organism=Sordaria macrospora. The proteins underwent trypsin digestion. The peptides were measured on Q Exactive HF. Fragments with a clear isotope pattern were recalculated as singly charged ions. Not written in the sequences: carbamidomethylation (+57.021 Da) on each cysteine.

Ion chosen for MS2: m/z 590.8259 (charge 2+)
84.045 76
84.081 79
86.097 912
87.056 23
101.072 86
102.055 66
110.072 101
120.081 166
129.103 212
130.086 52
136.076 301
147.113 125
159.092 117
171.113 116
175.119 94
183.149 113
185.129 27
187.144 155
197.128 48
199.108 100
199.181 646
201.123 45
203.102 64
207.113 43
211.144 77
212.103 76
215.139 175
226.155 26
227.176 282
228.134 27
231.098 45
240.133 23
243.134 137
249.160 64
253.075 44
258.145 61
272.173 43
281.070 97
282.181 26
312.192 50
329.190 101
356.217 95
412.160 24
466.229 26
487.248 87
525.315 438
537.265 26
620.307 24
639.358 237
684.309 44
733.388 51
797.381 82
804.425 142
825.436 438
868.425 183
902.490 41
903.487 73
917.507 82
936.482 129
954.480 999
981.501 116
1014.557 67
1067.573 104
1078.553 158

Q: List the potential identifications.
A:
* IIEWNPVGPR: 99%

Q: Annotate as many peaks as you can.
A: 175.119 y1 +R | 272.173 y2 +P | 329.190 y3 +G | 525.315 y5 +PV | 639.358 y6 +N | 825.436 y7 +W | 954.480 y8 +E | 1067.573 y9 +I | 227.176 b2 +II | 356.217 b3 +E | 199.181 a2 | 197.128 int PV | 212.103 int NP | 215.139 int IE-CO | 243.134 int IE | 84.045 Imm-E-H2O | 86.097 Imm-L/I | 87.056 Imm-N | 102.055 Imm-E | 159.092 Imm-W